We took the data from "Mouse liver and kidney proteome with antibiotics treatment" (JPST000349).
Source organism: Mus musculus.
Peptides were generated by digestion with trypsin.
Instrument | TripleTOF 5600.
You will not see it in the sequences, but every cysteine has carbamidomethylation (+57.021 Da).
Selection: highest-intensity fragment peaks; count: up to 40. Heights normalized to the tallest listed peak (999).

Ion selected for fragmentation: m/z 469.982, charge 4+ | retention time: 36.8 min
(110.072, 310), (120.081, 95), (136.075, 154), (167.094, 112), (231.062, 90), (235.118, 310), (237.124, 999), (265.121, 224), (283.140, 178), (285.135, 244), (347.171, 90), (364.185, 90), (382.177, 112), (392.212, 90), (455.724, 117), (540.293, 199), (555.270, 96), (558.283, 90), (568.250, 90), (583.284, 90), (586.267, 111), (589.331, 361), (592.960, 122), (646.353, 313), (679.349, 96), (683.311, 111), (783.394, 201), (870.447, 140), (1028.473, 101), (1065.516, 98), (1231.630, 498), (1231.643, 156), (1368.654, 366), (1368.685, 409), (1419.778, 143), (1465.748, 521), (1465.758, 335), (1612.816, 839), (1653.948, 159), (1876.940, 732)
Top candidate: TYFPHFDVSHGSAQVKG
Confidence: 90%
Other candidates: none found
Modifications: none
Intensity explained: 57%
Bond coverage: 8 of 16
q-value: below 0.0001
Observed mass: 1875.899 Da
Order taken from the database: T1-Y2, F6-V8, S12-G17
Peak assignments: [(589.331, "y6"), (646.353, "y7"), (392.212, "y8²⁺"), (870.447, "y9"), (1231.630, "y12"), (1368.654, "y13"), (1465.748, "y14"), (1612.816, "y15"), (265.121, "b2"), (237.124, "a2"), (235.118, "int(PH)"), (285.135, "int(HF)"), (110.072, "H immonium"), (120.081, "F immonium"), (136.075, "Y immonium")]